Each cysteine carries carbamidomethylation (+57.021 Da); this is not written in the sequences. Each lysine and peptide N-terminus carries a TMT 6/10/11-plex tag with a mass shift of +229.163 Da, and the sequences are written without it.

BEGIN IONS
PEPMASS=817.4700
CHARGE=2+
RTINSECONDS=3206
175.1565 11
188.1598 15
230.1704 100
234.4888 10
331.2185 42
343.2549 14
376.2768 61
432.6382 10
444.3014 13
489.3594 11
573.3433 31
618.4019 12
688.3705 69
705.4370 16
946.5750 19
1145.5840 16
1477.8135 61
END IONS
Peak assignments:
  376.2768 y1
  489.3594 y2
  618.4019 y3
  705.4370 y4
  946.5750 y6
  331.2185 b1
  444.3014 b2
  573.3433 b3
  688.3705 b4
  1145.5840 b8
  230.1704 intact tag
Possible peptides:
- TLEDQLSEIK (99%)
Theoretical neutral mass: 1632.9340 Da | Intensity explained: 76% | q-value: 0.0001 | Measured neutral mass: 1632.925 Da

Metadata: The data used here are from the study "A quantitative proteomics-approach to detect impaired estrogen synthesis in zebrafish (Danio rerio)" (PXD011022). The sample was sourced from Danio rerio. Sample conditions: material: liver; time: 21 days exposure. Digest: trypsin. Instrument: Q Exactive.